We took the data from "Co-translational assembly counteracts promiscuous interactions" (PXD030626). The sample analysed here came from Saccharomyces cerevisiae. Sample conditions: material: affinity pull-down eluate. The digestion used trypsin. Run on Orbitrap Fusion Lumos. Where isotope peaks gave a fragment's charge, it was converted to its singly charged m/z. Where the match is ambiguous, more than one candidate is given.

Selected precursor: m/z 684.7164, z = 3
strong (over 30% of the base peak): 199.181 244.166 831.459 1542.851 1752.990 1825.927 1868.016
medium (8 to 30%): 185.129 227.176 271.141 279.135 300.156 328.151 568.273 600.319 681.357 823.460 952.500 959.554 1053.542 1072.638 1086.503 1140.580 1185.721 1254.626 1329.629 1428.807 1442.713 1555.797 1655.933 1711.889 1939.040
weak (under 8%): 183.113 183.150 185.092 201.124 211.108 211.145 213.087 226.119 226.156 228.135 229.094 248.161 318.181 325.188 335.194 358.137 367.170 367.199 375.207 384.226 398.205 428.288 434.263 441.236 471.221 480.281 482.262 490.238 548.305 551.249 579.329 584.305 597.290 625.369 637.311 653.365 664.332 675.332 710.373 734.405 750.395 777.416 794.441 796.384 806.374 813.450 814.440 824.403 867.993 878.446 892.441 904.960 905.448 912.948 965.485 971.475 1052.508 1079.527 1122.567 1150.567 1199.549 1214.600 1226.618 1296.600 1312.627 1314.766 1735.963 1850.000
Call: LADPLNNEIIKPSVNVSTK
Estimated confidence: 99%
Other candidates: n/a
Mods: none; Chemical formula: C90H154N24O30; Theoretical neutral mass: 2051.1263 Da; Intensity explained: 56%; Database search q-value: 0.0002; Protein's organism: Saccharomyces cerevisiae; Neutral mass: 2051.127 Da
Fragment matches:
y_2: 248.161
y_3: 335.194
y_4: 434.263
y_5: 548.305
y_7: 734.405
y_8: 831.459
y_9: 959.554
y_9 2+: 480.281
y_10: 1072.638
y_11: 1185.721
y_12: 1314.766
y_13: 1428.807
y_14: 1542.851
y_15: 1655.933
y_16: 1752.990
y_17: 1868.016
y_18: 1939.040
b_2: 185.129
b_3: 300.156
y_8-H2O: 813.450
y_8-NH3: 814.440
y_16-NH3: 1735.963
y_16-H2O 2+: 867.993
y_17-H2O: 1850.000
PL-CO internal: 183.150
PS internal: 185.092
II-CO internal: 199.181
PL internal: 211.145
DP internal: 213.087
KP internal: 226.156
II internal: 227.176
LN internal: 228.135
NN internal: 229.094
PLN internal: 325.188
NNE internal: 358.137
PSVN internal: 398.205
LNNE internal: 471.221
PLNNE internal: 568.273
PSVNVS internal: 584.305
PLNNEI internal: 681.357